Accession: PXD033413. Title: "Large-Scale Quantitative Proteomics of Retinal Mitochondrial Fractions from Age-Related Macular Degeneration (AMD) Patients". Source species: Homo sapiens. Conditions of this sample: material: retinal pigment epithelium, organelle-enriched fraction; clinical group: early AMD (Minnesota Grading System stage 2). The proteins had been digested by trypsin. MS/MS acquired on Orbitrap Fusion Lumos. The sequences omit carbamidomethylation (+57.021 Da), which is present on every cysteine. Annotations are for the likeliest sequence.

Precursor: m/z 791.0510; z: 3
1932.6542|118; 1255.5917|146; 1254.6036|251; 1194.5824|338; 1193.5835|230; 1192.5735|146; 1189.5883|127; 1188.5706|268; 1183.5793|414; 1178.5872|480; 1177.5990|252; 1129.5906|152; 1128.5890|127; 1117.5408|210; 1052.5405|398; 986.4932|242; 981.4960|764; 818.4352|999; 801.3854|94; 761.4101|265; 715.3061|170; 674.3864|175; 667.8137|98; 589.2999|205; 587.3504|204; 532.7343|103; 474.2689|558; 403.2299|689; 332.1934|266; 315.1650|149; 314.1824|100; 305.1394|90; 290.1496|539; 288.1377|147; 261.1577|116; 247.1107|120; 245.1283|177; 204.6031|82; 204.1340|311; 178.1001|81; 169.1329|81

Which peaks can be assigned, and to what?
818.4352 y9 | 981.4960 y10 | 403.2299 b4 | 474.2689 b5 | 290.1496 b3 | 1183.5793 y12 | 1052.5405 y11 | 204.1340 y2 | 1188.5706 b12 | 332.1934 y3 | 761.4101 y8 | 1254.6036 y13 | 986.4932 b10 | 1117.5408 b11 | 589.2999 b6 | 587.3504 y6 | 674.3864 y7 | 315.1650 y3-NH3 | 261.1577 internal-FL | 314.1824 y3-H2O

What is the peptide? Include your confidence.
AAFLADPVSNMAMAYGSSLAAQGK (99%)

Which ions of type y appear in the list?
y2, y3, y6, y7, y8, y9, y10, y11, y12 and y13.

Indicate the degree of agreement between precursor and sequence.
Theoretical m/z = 791.0522, thus error = -1.5 ppm.

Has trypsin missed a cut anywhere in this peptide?
There are none.